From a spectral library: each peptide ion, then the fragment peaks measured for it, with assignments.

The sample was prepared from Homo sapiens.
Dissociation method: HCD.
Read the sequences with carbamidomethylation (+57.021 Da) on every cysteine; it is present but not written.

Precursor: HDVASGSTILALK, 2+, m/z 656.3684
[110.07,66](imm. H) [111.93,5] [129.10,24](y1-H2O)
[130.09,8](y1-NH3) [136.08,5] [147.11,18](y1)
[175.12,6] [181.11,15] [187.11,4]
[213.99,4] [215.14,4](internal-TI) [225.10,5](a2)
[235.08,8](b2-H2O) [253.09,100](b2) [260.20,17](y2)
[284.01,8] [313.02,15] [331.23,21](y3)
[334.15,44](b3-H2O) [352.16,19](b3) [357.07,4]
[369.16,5](b8-H2O 2+) [423.20,15](b4) [425.70,12](b9-H2O 2+)
[434.71,6](b9 2+) [444.32,15](y4) [491.26,5](b10 2+)
[567.25,4](b6) [612.34,6] [617.91,5]
[737.32,18](b8-H2O) [755.33,6](b8) [850.41,6](b9-H2O)
[868.41,6](b9) [889.53,20](y9) [960.58,32](y10)
[964.83,5] [1052.54,16](b11) [1059.64,38](y11)
[1174.67,17](y12)
Assignment confidence: 99%

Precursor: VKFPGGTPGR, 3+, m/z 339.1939
[120.08,18](imm. F) [129.10,70] [136.08,15]
[155.08,4](internal-PG) [165.10,39](y3 2+) [175.12,27](y1)
[193.10,10] [207.11,4](y4-NH3 2+) [217.13,4](internal-FP-CO)
[228.17,7](b2) [231.15,3] [232.14,23](y2)
[237.99,7] [245.13,6](internal-FP) [258.16,3]
[276.17,3](internal-KF) [284.01,10] [300.17,3]
[304.17,3] [305.99,6] [312.17,46](y3-NH3)
[321.17,13](y7 2+) [329.19,100](y3) [330.92,11]
[375.24,6](b3) [385.70,9](y8-H2O 2+) [407.74,3]
[414.21,4] [449.75,3](y9-H2O 2+) [451.26,17]
[458.30,3] [469.25,7](y5-H2O) [487.26,10](y5)
[515.26,14] [526.27,18](y6-H2O) [544.29,9](y6)
[570.30,4] [586.33,6](b6) [623.32,22](y7-H2O)
[641.34,15](y7)
Assignment confidence: 99%

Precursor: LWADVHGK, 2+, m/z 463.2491
[110.07,10](imm. H) [113.11,3] [129.10,2](y1-H2O)
[130.07,4] [132.08,9] [141.10,51]
[159.09,12](imm. W) [170.06,2] [186.12,1](y2-H2O)
[187.09,17] [195.09,4](internal-HG) [204.13,8](y2)
[213.10,3] [227.15,2] [237.13,6](internal-VH)
[255.15,2] [272.18,37](a2) [300.17,21](b2)
[323.18,4](y3-H2O) [341.19,24](y3) [352.16,2](internal-DVH)
[373.15,2](internal-WAD) [395.20,7] [398.19,12](y7-NH3 2+)
[405.23,2] [406.71,8](y7 2+) [422.25,2](y4-H2O)
[423.20,15](internal-ADVH) [440.26,26](y4) [464.96,2]
[480.22,6] [498.23,3] [555.29,14](y5)
[581.28,2] [608.32,6](y6-H2O) [609.28,5]
[626.33,100](y6) [638.32,1] [794.40,2](y7-H2O)
[812.41,31](y7)
Assignment confidence: 99%

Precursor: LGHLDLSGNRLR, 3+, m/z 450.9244
[110.07,85](imm. H) [112.09,4](imm. R-NH3) [120.08,27]
[129.10,15] [136.08,17] [138.07,4]
[143.12,5](a2) [167.09,11](internal-GH-CO) [175.12,20](y1)
[178.06,10] [178.13,4] [195.09,34](internal-GH)
[201.12,11](internal-LS) [223.15,15](internal-HL-CO) [229.12,5](internal-LD)
[251.15,14](internal-HL) [275.21,5] [288.20,5](y2)
[290.16,7](b3-H2O) [302.16,6] [308.17,24](b3)
[351.70,4](y6 2+) [366.18,4](internal-HLD) [394.22,77](y10 3+)
[401.55,15] [408.25,67](y7 2+) [411.18,5]
[413.23,31](y11 3+) [423.20,4](internal-GHLD) [457.25,4](y8-NH3 2+)
[465.76,52](y8 2+) [522.30,100](y9 2+) [536.28,4](b5)
[574.24,6] [590.83,12](y10 2+) [598.34,8](y5-NH3)
[610.83,4](y11-NH3 2+) [619.34,27](y11 2+) [685.37,11](y6-NH3)
[913.48,5](y8-NH3)
Assignment confidence: 99%